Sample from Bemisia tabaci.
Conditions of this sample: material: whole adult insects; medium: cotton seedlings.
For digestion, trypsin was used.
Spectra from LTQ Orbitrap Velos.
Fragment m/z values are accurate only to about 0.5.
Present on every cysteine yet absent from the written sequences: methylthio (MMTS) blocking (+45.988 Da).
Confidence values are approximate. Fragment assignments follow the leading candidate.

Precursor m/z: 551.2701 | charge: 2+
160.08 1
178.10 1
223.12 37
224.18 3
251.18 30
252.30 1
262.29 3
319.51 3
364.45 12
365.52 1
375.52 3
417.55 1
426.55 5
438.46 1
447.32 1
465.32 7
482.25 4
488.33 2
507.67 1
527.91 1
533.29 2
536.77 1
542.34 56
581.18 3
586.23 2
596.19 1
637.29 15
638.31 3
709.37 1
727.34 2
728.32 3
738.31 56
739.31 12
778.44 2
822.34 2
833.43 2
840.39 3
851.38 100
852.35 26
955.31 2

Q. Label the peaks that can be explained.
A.
- 262.29: y2
- 488.33: y4
- 637.29: y5
- 319.51: y5^2+
- 738.31: y6
- 851.38: y7
- 426.55: y7^2+
- 251.18: b2
- 364.45: b3
- 465.32: b4
- 727.34: b6
- 840.39: b7
- 833.43: y7-H2O
- 822.34: b7-H2O
- 223.12: a2
- 542.34: parent-H2O^2+
- 365.52: b3 isotope
- 638.31: y5 isotope
- 739.31: y6 isotope
- 852.35: y7 isotope

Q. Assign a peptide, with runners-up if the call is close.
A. SYLTCLLDK, probability 99%